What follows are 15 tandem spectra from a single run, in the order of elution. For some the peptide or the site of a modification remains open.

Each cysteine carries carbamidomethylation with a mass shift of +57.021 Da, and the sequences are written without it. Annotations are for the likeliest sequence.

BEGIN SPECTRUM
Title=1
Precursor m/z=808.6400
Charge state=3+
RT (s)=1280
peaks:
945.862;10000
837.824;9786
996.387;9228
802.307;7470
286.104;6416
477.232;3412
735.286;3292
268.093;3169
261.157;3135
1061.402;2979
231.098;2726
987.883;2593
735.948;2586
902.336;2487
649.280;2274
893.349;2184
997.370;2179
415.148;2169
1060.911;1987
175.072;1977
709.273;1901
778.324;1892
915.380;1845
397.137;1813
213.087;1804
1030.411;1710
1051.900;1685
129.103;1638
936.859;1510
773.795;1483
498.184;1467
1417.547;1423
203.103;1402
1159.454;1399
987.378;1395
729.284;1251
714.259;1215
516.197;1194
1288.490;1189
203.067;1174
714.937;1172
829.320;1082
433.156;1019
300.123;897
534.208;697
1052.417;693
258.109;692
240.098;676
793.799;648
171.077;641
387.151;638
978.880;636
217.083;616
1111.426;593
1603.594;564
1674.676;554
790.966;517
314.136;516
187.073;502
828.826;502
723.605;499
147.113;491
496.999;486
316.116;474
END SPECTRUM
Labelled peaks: 147.11 y1, 261.16 y2, 477.23 y4, 649.28 y6, 778.32 y7, 915.38 y8, 1030.41 y9, 1159.45 y10, 1288.49 y11, 1417.55 y12, 709.27 y12(2+), 773.80 y13(2+), 1603.59 y14, 802.31 y14(2+), 837.82 y15(2+), 945.86 y17(2+), 996.39 y18(2+), 1060.91 y19(2+), 1111.43 y20(2+), 203.07 b2, 433.16 b4, 534.21 b5, 129.10 y1-18, 793.80 y14-17(2+), 828.83 y15-18(2+), 893.35 y16-18(2+), 936.86 y17-18(2+), 987.38 y18-18(2+), 1051.90 y19-18(2+), 286.10 b3-18, 415.15 b4-18, 516.20 b5-18, 175.07 a2, 187.07 internal GE, 203.10 internal TE-28, 213.09 internal TE-18, 217.08 internal SE, 231.10 internal TE, 240.10 internal EAG-18, 258.11 internal EAG, 316.12 internal GEE, 387.15 internal EAGE, 987.88 y18-18(2+) iso1
Suggested sequence: DSTETSEAGEEEEDHEGDSENK
Match confidence: 0.90
Runners-up: none found
Explained intensity: 77%; Protein: Synaptic vesicle membrane protein VAT-1 homolog-like (VAT1L, Q9HCJ6); Location: 391-412; Precursor neutral mass: 2422.898 Da

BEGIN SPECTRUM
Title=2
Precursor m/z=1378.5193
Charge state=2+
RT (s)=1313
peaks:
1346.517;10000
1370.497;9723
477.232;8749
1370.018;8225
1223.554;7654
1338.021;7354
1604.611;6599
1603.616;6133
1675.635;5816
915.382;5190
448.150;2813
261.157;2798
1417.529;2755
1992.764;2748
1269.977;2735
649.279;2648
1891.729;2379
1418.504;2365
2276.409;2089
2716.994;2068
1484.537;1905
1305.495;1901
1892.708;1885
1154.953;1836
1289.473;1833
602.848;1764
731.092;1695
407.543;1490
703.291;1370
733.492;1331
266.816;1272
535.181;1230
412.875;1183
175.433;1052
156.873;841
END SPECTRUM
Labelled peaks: 261.16 y2, 477.23 y4, 649.28 y6, 915.38 y8, 1417.53 y12, 1603.62 y14, 1154.95 y21(2+), 448.15 b4, 535.18 b5, 1346.52 prec-64(2+), 1370.02 prec-17(2+), 1604.61 y14 iso1
Suggested sequence: M(ox)ANDSTETSEAGEEEEDHEGDSENK
Match confidence: 0.90
Runners-up: none found
Explained intensity: 48%; Protein: Synaptic vesicle membrane protein VAT-1 homolog-like (VAT1L, Q9HCJ6); Location: 388-412; Precursor neutral mass: 2755.024 Da

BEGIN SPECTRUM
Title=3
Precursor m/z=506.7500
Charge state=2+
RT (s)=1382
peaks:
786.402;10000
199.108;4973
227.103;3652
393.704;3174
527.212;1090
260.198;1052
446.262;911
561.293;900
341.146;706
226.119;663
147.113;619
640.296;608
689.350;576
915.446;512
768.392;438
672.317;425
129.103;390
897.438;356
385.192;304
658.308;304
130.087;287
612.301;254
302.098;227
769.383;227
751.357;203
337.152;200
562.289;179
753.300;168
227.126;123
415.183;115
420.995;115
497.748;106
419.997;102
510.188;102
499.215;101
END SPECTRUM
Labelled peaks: 147.11 y1, 260.20 y2, 446.26 y4, 561.29 y5, 689.35 y6, 786.40 y7, 393.70 y7(2+), 915.45 y8, 227.10 b2, 753.30 b7, 129.10 y1-18, 130.09 y1-17, 672.32 y6-17, 768.39 y7-18, 769.38 y7-17, 385.19 y7-17(2+), 897.44 y8-18, 199.11 a2, 497.75 prec-18(2+), 226.12 internal PQ, 302.10 internal DGE, 341.15 internal PQD, 415.18 internal DGEL, 527.21 internal PQDGE, 640.30 internal PQDGEL
Suggested sequence: PEPQDGELK
Match confidence: 0.90
Runners-up: none found
Explained intensity: 95%; Protein: Synaptic vesicle membrane protein VAT-1 homolog-like (VAT1L, Q9HCJ6); Location: 64-72; Precursor neutral mass: 1011.485 Da

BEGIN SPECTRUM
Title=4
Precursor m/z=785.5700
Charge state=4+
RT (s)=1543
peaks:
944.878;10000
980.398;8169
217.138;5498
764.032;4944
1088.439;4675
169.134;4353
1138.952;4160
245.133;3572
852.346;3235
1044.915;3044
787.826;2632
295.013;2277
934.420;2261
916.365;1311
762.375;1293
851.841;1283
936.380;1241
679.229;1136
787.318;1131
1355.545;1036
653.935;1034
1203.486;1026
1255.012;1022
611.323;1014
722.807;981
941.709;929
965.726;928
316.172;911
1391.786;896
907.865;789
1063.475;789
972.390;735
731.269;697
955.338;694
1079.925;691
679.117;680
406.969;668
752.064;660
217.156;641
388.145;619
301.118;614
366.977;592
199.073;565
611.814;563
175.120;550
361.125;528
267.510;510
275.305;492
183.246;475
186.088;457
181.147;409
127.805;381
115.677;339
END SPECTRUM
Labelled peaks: 175.12 y1, 762.38 y6, 934.42 y8, 1063.48 y9, 722.81 y12(2+), 787.32 y13(2+), 851.84 y14(2+), 916.37 y15(2+), 944.88 y16(2+), 980.40 y17(2+), 653.94 y17(3+), 1044.92 y18(2+), 1088.44 y19(2+), 1138.95 y20(2+), 1203.49 y21(2+), 965.73 y26(3+), 245.13 b2, 316.17 b3, 907.87 y15-17(2+), 936.38 y16-17(2+), 1079.93 y19-17(2+), 217.14 a2
Suggested sequence: LMAN(deam)DSTETSEAGEEEEDHEGDSENKER
Match confidence: 0.80
Runners-up: LMANDSTETSEAGEEEEDHEGDSENKER with an M+1 precursor (prob. 0.15)
A deamidated peptide is hard to tell from a heavier isotope of the unmodified one.
Protein: Synaptic vesicle membrane protein VAT-1 homolog-like (VAT1L, Q9HCJ6); Location: 387-414; Precursor neutral mass: 3138.251 Da

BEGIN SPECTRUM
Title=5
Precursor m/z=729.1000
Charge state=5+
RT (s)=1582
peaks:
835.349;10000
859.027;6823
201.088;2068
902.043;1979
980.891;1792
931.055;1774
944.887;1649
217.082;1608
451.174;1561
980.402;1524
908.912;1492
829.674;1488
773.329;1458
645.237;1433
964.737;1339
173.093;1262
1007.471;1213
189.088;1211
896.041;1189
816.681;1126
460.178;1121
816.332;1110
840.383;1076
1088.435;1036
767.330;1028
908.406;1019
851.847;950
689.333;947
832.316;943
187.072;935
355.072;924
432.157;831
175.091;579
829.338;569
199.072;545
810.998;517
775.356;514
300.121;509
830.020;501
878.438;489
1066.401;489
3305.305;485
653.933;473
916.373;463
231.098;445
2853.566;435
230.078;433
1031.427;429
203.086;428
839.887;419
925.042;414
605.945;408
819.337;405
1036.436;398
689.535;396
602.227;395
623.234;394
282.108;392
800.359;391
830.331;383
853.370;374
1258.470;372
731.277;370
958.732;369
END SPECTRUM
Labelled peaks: 840.38 y14(2+), 908.91 y15(2+), 816.68 y20(3+), 203.09 b2, 432.16 b4, 1066.40 b10, 602.23 b6-18, 731.28 b7-18, 832.32 b8-18, 175.09 a2
Suggested sequence: MANDSTETSEAGEEEEDHEGDSENKERMPFIQ
Match confidence: 0.60
Runners-up: something unlisted (prob. 0.40)
Precursor neutral mass: 3640.464 Da

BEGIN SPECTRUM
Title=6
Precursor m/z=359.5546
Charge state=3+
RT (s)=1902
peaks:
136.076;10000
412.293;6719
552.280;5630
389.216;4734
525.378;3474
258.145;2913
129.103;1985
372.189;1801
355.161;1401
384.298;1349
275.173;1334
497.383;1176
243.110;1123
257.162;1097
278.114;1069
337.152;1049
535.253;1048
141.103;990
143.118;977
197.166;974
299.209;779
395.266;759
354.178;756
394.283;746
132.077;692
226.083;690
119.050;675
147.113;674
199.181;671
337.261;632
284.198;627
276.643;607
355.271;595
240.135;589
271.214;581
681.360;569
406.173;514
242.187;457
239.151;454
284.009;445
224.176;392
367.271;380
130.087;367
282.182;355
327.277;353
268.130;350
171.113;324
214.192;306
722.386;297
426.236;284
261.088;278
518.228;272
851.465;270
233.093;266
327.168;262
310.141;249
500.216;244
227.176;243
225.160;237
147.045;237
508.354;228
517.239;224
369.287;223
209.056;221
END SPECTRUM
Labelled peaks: 147.11 y1, 275.17 y2, 389.22 y3, 552.28 y4, 276.64 y4(2+), 722.39 y6, 242.19 b2, 355.27 b3, 412.29 b4, 525.38 b5, 129.10 y1-18, 130.09 y1-17, 257.16 y2-18, 258.15 y2-17, 372.19 y3-17, 535.25 y4-17, 268.13 y4-17(2+), 224.18 b2-18, 225.16 b2-17, 337.26 b3-18, 394.28 b4-18, 395.27 b4-17, 508.35 b5-17, 214.19 a2, 327.28 a3, 384.30 a4, 497.38 a5, 143.12 internal IG-28, 171.11 internal IG, 199.18 internal LI-28, 227.18 internal LI, 243.11 internal NQ, 278.11 internal YN, 284.20 internal LIG, 406.17 internal YNQ, 136.08 imm. Y
Suggested sequence: KLIGLYNQK
Match confidence: 0.99
Runners-up: none found
Explained intensity: 79%; Protein: Synaptic vesicle membrane protein VAT-1 homolog-like (VAT1L, Q9HCJ6); Location: 337-345; Precursor neutral mass: 1075.642 Da

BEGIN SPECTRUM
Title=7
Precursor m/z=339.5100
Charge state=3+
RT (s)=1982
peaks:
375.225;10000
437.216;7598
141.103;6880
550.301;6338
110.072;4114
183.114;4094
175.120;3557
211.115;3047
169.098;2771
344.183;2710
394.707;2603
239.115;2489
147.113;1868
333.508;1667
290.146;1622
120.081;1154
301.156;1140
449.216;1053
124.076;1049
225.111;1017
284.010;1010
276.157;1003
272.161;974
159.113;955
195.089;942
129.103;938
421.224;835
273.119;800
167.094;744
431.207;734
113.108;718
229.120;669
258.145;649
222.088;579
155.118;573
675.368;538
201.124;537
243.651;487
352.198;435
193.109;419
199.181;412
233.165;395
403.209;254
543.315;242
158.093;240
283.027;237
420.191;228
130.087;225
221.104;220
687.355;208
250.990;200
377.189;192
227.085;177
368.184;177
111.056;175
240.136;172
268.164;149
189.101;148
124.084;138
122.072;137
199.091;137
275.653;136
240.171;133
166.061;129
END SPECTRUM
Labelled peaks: 175.12 y1, 290.15 y2, 437.22 y3, 550.30 y4, 275.65 y4(2+), 687.36 y5, 344.18 y5(2+), 394.71 y6(2+), 229.12 b2, 158.09 y1-17, 273.12 y2-17, 420.19 y3-17, 449.22 b4-18, 225.11 b4-18(2+), 201.12 a2, 333.51 prec-18(3+), 221.10 internal TH-18, 239.12 internal TH, 352.20 internal THL, 110.07 imm. H, 120.08 imm. F
Suggested sequence: (ac)-SVTHLFDR
Match confidence: 0.90
Runners-up: none found
Explained intensity: 46%; Protein: Synaptic vesicle membrane protein VAT-1 homolog-like (VAT1L, Q9HCJ6); Location: 224-231; Precursor neutral mass: 1015.508 Da

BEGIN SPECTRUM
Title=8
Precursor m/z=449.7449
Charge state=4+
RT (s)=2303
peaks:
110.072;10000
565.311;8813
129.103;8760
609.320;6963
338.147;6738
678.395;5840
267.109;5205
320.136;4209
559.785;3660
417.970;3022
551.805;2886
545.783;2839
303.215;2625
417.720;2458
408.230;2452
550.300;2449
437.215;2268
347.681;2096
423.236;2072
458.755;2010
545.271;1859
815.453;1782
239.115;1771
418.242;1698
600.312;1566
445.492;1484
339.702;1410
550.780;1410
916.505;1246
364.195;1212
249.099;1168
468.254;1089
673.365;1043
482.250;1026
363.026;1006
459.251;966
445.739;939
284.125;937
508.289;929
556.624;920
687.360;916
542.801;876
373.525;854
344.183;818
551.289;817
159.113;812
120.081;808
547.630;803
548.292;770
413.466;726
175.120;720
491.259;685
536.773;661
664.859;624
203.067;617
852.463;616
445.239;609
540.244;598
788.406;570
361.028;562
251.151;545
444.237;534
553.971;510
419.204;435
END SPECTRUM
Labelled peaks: none made
Suggested sequence: unidentified
Precursor neutral mass: 1794.950 Da

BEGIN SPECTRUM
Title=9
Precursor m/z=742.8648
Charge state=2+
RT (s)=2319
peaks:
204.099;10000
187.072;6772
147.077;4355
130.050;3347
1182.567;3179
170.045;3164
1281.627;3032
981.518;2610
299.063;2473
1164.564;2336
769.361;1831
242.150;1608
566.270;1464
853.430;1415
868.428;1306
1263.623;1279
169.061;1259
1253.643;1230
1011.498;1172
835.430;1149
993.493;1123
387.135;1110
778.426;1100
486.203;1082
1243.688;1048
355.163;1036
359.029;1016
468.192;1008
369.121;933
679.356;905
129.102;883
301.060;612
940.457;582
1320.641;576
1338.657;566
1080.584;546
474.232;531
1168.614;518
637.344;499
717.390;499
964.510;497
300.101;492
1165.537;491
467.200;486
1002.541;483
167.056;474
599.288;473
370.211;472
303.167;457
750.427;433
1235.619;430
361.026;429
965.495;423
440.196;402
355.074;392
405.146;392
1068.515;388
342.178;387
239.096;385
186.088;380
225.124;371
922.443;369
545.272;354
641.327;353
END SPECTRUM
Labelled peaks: 147.08 y1, 204.10 y2, 303.17 y3, 474.23 y6, 545.27 y7, 769.36 y9, 868.43 y10, 981.52 y11, 1080.58 y12, 187.07 b2, 405.15 b4, 853.43 b8, 940.46 b9, 1011.50 b10, 1068.52 b11, 1182.57 b13, 1281.63 b14, 641.33 b14(2+), 1338.66 b15, 130.05 y1-17, 186.09 y2-18, 342.18 y4-18, 169.06 b2-18, 300.10 b3-18, 387.14 b4-18, 486.20 b5-18, 599.29 b6-18, 922.44 b9-18, 993.49 b10-18, 1164.56 b13-18, 1263.62 b14-18, 1320.64 b15-18, 1253.64 a14
Suggested sequence: EGMSVLVHSAGGGVGQ
Match confidence: 0.99
Runners-up: none found
Explained intensity: 68%; Protein: Synaptic vesicle membrane protein VAT-1 homolog-like (VAT1L, Q9HCJ6); Location: 180-195; Precursor neutral mass: 1483.715 Da

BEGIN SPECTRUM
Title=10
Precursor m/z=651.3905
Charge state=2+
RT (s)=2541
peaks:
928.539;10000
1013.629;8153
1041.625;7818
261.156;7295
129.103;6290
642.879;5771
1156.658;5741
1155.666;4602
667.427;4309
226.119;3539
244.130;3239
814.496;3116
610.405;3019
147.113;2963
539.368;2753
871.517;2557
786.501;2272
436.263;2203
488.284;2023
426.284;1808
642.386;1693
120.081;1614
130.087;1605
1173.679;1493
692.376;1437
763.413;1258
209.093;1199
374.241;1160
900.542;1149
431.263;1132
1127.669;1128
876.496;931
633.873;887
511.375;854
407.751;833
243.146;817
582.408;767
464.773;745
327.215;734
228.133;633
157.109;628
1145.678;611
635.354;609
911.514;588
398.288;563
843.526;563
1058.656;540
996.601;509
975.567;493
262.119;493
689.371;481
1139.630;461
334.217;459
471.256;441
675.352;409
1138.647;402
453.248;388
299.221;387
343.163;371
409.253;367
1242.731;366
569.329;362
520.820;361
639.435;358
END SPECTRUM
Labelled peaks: 147.11 y1, 261.16 y2, 374.24 y3, 431.26 y4, 488.28 y5, 635.35 y6, 692.38 y7, 763.41 y8, 876.50 y9, 975.57 y10, 1145.68 y12, 327.22 b3, 426.28 b4, 539.37 b5, 610.41 b6, 667.43 b7, 334.22 b7(2+), 814.50 b8, 407.75 b8(2+), 871.52 b9, 436.26 b9(2+), 928.54 b10, 464.77 b10(2+), 1041.63 b11, 1155.67 b12, 129.10 y1-18, 130.09 y1-17, 243.15 y2-18, 244.13 y2-17, 471.26 y5-17, 675.35 y7-17, 409.25 b4-17, 911.51 b10-17, 1138.65 b12-17, 569.33 b12-18(2+), 299.22 a3, 398.29 a4, 511.38 a5, 582.41 a6, 639.44 a7, 786.50 a8, 843.53 a9, 900.54 a10, 1013.63 a11, 1127.67 a12, 642.39 prec-18(2+), 642.88 prec-17(2+), 228.13 internal LN, 262.12 internal GFG, 120.08 imm. F
Suggested sequence: RAVVLAGFGGLNK
Match confidence: 0.99
Runners-up: none found
Explained intensity: 86%; Protein: Synaptic vesicle membrane protein VAT-1 homolog-like (VAT1L, Q9HCJ6); Location: 43-55; Precursor neutral mass: 1300.766 Da

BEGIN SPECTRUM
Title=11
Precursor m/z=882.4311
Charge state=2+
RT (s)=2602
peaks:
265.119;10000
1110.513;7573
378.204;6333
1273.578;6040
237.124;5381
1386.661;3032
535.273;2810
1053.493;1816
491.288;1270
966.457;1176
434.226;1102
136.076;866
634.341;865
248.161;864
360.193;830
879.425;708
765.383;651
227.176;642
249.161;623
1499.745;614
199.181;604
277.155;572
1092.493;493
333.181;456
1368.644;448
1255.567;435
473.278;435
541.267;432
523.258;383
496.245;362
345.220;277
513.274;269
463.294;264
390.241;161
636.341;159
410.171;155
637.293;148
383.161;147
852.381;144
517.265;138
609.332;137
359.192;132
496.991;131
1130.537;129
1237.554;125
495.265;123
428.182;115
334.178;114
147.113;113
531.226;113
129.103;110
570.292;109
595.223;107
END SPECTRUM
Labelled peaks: 147.11 y1, 248.16 y2, 434.23 y4, 535.27 y5, 634.34 y6, 765.38 y7, 879.43 y8, 966.46 y9, 1053.49 y10, 1110.51 y11, 1273.58 y12, 637.29 y12(2+), 1386.66 y13, 1499.75 y14, 265.12 b2, 378.20 b3, 491.29 b4, 129.10 y1-18, 359.19 y3-18, 517.27 y5-18, 1092.49 y11-18, 1255.57 y12-18, 1368.64 y13-18, 360.19 b3-18, 473.28 b4-18, 636.34 b5-18, 237.12 a2, 463.29 a4, 199.18 internal IL-28, 227.18 internal IL, 249.16 internal YI-28, 277.16 internal YI, 334.18 internal LYG, 390.24 internal YIL, 136.08 imm. Y
Suggested sequence: TYILYGSSNMVTGETK
Match confidence: 0.99
Runners-up: none found
Explained intensity: 94%; Protein: Synaptic vesicle membrane protein VAT-1 homolog-like (VAT1L, Q9HCJ6); Location: 271-286; Precursor neutral mass: 1762.848 Da

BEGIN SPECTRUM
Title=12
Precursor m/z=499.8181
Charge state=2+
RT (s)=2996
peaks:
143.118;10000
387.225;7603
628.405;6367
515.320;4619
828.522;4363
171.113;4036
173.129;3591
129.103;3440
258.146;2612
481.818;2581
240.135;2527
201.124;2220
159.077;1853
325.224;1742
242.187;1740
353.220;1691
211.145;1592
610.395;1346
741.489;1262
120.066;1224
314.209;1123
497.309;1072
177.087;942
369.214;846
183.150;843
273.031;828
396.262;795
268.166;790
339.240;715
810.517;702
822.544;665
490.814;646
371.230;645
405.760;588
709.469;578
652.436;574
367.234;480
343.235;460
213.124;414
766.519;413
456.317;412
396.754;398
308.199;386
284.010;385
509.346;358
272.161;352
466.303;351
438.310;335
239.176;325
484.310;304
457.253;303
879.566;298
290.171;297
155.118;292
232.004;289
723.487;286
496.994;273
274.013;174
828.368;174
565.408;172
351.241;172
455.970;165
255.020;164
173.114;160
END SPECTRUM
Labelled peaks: 120.07 y1, 177.09 y2, 290.17 y3, 387.23 y4, 515.32 y5, 628.41 y6, 741.49 y7, 828.52 y8, 171.11 b2, 258.15 b3, 371.23 b4, 484.31 b5, 709.47 b7, 822.54 b8, 879.57 b9, 159.08 y2-18, 272.16 y3-18, 369.21 y4-18, 497.31 y5-18, 610.40 y6-18, 810.52 y8-18, 405.76 y8-18(2+), 240.14 b3-18, 353.22 b4-18, 466.30 b5-18, 143.12 a2, 343.24 a4, 456.32 a5, 490.81 prec-18(2+), 173.13 internal LS-28, 183.15 internal PL-28, 201.12 internal LS, 211.15 internal PL, 242.19 internal LK, 268.17 internal PLG, 314.21 internal LSL, 339.24 internal LKP, 396.26 internal KPLG
Suggested sequence: GLSLLKPLGT
Match confidence: 0.99
Runners-up: none found
Explained intensity: 83%; Protein: Synaptic vesicle membrane protein VAT-1 homolog-like (VAT1L, Q9HCJ6); Location: 262-271; Precursor neutral mass: 997.622 Da

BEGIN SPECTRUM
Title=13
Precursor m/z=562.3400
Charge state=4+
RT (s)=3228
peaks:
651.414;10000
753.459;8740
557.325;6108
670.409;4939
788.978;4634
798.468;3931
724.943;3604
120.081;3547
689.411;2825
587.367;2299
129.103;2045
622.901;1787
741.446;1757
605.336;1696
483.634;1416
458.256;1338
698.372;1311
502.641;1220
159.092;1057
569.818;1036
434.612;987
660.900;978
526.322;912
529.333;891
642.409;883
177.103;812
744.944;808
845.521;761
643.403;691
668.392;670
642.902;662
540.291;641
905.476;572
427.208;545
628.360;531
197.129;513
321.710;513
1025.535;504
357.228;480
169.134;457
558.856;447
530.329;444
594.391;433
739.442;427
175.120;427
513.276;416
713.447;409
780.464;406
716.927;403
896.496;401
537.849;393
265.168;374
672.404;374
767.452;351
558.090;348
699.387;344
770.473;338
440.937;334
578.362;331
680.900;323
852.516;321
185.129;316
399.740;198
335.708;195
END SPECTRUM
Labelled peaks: 537.85 y8(2+), 594.39 y9(2+), 622.90 y10(2+), 651.41 y11(2+), 434.61 y11(3+), 724.94 y12(2+), 483.63 y12(3+), 753.46 y13(2+), 502.64 y13(3+), 788.98 y14(2+), 526.32 y14(3+), 845.52 y15(2+), 458.26 b4, 557.33 b5, 670.41 b6, 335.71 b6(2+), 741.45 b7, 798.47 b8, 399.74 b8(2+), 129.10 y1-18, 529.33 y8-17(2+), 642.90 y11-17(2+), 744.94 y13-17(2+), 780.46 b8-18, 699.39 b14-17(2+), 713.45 a7, 770.47 a8, 558.09 prec-17(4+), 185.13 internal LA, 120.08 imm. F, 643.40 y11-17(2+) iso1
Suggested sequence: MRAVVLAGFGGLNKLRLFRK
Match confidence: 0.90
Runners-up: none found
Explained intensity: 73%; Protein: Synaptic vesicle membrane protein VAT-1 homolog-like (VAT1L, Q9HCJ6); Location: 42-61; Precursor neutral mass: 2245.331 Da

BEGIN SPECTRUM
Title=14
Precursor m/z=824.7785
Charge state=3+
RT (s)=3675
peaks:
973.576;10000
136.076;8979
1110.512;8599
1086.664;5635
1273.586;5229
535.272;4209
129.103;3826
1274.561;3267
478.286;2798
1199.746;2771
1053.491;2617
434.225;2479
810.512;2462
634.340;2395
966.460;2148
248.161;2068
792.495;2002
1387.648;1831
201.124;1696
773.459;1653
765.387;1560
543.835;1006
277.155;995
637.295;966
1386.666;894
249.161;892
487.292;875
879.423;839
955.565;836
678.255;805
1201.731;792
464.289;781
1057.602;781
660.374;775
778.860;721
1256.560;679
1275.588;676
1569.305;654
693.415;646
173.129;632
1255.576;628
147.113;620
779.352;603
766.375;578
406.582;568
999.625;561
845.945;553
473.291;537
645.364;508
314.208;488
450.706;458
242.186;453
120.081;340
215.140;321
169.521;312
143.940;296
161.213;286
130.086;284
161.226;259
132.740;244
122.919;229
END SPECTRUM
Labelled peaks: 147.11 y1, 248.16 y2, 434.23 y4, 535.27 y5, 634.34 y6, 765.39 y7, 879.42 y8, 966.46 y9, 1053.49 y10, 1110.51 y11, 1273.59 y12, 637.30 y12(2+), 1386.67 y13, 201.12 b2, 314.21 b3, 810.51 b8, 973.58 b9, 487.29 b9(2+), 1086.66 b10, 543.84 b10(2+), 1199.75 b11, 129.10 y1-18, 130.09 y1-17, 1255.58 y12-18, 1256.56 y12-17, 792.50 b8-18, 955.57 b9-18, 478.29 b9-18(2+), 845.95 b16-17(2+), 173.13 a2, 242.19 internal LK, 249.16 internal YI-28, 277.16 internal YI, 645.36 internal PLGTYI, 136.08 imm. Y
Suggested sequence: SLLKPLGTYILYGSSNMVTGETK
Match confidence: 0.99
Runners-up: none found
Explained intensity: 82%; Protein: Synaptic vesicle membrane protein VAT-1 homolog-like (VAT1L, Q9HCJ6); Location: 264-286; Precursor neutral mass: 2471.314 Da

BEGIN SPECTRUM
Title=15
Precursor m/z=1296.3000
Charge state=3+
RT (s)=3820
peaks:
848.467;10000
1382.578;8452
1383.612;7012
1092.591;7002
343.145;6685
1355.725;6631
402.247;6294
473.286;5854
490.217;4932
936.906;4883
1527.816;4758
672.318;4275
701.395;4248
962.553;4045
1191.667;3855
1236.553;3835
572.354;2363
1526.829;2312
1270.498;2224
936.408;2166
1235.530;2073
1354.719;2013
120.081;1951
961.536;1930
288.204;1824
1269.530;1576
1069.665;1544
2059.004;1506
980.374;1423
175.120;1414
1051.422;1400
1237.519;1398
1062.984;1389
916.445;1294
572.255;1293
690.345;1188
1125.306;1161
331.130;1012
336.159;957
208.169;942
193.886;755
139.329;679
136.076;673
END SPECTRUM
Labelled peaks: 175.12 y1, 288.20 y2, 402.25 y3, 473.29 y4, 572.35 y5, 701.40 y6, 848.47 y7, 1092.59 y9, 1191.67 y10, 1354.72 y11, 336.16 internal TAY, 343.15 internal PMN, 490.22 internal FPMN, 120.08 imm. F, 136.08 imm. Y
Suggested sequence: VYKIPDDMSFSEAAAFPMNFVTAYVMLFEVANLR
Match confidence: 0.90
Runners-up: none found
Explained intensity: 45%; Protein: Synaptic vesicle membrane protein VAT-1 homolog-like (VAT1L, Q9HCJ6); Location: 146-179; Precursor neutral mass: 3885.878 Da

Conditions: Organism(s): Homo sapiens. For these spectra the fragmentation method was HCD.